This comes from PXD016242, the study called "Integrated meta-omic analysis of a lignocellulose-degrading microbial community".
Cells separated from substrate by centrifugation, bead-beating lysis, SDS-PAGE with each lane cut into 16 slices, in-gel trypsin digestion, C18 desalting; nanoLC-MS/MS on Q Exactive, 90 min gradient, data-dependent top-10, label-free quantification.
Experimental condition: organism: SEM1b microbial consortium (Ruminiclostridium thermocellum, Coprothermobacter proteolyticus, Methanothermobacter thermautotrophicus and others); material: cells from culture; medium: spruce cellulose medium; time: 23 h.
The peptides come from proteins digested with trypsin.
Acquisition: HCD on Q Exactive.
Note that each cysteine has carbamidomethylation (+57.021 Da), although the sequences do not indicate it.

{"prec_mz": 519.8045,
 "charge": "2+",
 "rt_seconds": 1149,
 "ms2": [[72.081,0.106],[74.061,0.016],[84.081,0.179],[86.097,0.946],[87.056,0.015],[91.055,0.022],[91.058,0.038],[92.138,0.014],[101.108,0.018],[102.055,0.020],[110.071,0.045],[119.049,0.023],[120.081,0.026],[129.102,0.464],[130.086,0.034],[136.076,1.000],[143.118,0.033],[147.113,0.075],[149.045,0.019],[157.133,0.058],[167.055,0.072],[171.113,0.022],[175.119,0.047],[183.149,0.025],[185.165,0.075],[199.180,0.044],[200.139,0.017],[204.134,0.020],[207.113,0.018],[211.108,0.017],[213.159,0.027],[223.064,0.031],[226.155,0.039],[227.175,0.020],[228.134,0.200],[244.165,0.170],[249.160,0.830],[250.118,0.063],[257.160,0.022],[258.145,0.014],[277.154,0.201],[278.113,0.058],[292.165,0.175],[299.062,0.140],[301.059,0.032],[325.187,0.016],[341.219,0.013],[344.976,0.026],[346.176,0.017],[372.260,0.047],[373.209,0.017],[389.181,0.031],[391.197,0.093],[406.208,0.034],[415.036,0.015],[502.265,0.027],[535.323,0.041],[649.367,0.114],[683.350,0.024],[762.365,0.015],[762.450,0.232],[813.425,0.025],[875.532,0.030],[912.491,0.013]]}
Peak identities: 147.113 (y1 +K); 244.165 (y2 +P); 372.260 (y3 +K); 535.323 (y4 +Y); 649.367 (y5 +N); 325.187 (y5^2+); 762.450 (y6 +I); 875.532 (y7 +I); 277.154 (b2 +YI); 129.102 (y1-18); 130.086 (y1-17); 226.155 (y2-18); 249.160 (a2); 199.180 (internal II-28); 200.139 (internal IN-28); 227.175 (internal II); 228.134 (internal IN); 250.118 (internal NY-28); 278.113 (internal NY); 292.165 (internal YK); 341.219 (internal IIN); 391.197 (internal INY); 406.208 (internal NYK); 84.081 (imm K-17); 86.097 (imm L/I); 87.056 (imm N); 101.108 (imm K); 136.076 (imm Y)
Putative IDs: {"YIINYKPK": "99%"}
Mods: none
Monoisotopic mass: 1037.5910 Da
Bonds covered: 7 of 7
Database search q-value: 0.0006
Protein match: Thiamine pyrophosphate TPP-binding domain-containing protein (Cthe_2393, A3DI16)
Taxon: Acetivibrio thermocellus
Order not shown by the fragments: none